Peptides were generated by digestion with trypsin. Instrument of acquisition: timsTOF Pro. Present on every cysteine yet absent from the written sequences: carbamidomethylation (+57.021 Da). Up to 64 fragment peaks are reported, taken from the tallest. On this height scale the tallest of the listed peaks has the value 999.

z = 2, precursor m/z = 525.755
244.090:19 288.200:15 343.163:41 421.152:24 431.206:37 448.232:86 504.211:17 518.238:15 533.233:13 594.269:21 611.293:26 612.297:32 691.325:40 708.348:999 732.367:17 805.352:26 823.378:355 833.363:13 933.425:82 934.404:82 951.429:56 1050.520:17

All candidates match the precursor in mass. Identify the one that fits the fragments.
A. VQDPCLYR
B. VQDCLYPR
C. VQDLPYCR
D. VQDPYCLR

Selected: D, VQDPYCLR. Counting the matched b and y ions gives 5 for A, 4 for B, 4 for C and 7 for D.

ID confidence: almost certain
Peaks accounted for: 244.090 internal QD, 288.200 y2, 343.163 b3, 421.152 internal PYC, 431.206 y3-NH3, 448.232 y3, 594.269 y4-NH3, 611.293 y4, 691.325 y5-NH3, 708.348 y5, 805.352 y6-H2O, 823.378 y6, 933.425 y7-H2O, 934.404 y7-NH3, 951.429 y7